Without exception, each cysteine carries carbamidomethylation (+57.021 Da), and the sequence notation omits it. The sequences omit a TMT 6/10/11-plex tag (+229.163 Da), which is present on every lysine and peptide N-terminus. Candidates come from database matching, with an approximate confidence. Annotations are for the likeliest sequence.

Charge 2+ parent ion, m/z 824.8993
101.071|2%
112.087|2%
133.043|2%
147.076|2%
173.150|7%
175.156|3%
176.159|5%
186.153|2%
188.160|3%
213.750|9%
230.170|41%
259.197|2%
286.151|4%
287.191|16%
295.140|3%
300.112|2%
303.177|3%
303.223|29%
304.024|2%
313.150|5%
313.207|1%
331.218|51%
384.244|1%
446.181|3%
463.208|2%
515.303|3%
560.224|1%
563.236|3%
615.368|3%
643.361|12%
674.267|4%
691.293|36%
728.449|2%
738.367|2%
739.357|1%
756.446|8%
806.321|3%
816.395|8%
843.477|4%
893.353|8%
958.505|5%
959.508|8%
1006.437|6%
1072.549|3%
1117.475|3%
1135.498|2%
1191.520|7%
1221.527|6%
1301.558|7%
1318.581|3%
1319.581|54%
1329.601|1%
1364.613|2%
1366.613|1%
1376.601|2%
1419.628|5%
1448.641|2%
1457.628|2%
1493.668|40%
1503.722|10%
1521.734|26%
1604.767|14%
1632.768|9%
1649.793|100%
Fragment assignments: 147.076 y1 | 303.177 y2 | 463.208 y3 | 691.293 y5 | 806.321 y6 | 893.353 y7 | 1006.437 y8 | 1221.527 y10 | 1318.581 y11 | 331.218 b1 | 515.303 b3 | 643.361 b4 | 756.446 b5 | 843.477 b6 | 958.505 b7 | 1072.549 b8 | 286.151 y2-NH3 | 446.181 y3-NH3 | 560.224 y4-NH3 | 674.267 y5-NH3 | 1117.475 y9-NH3 | 1301.558 y11-NH3 | 1329.601 b10-NH3 | 303.223 a1 | 615.368 a4 | 728.449 a5 | 295.140 internal-PSQ-H2O | 313.150 internal-PSQ | 101.071 Q immonium | 112.087 R-NH3 immonium | 133.043 C(cam) immonium | 230.170 intact tag
Rank 1: TPSQLSDNNCRQ 0.99
Monoisotopic mass: 1647.7838 Da | Bonds covered: 11 of 11 | Protein match: Vacuolar protein sorting-associated protein 26B (VPS26B, Q4G0F5) | Location: 325-336 | Measured neutral mass: 1647.784 Da

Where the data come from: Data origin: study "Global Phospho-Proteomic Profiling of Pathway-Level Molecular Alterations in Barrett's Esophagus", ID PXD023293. The biological source of the sample is Homo sapiens. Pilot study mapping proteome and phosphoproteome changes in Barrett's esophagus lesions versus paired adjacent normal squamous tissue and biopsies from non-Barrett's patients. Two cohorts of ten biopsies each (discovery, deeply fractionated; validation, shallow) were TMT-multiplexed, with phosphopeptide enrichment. enzyme=trypsin. Spectra from Q Exactive HF-X. The software merged each recognised isotope cluster into one peak at charge 1.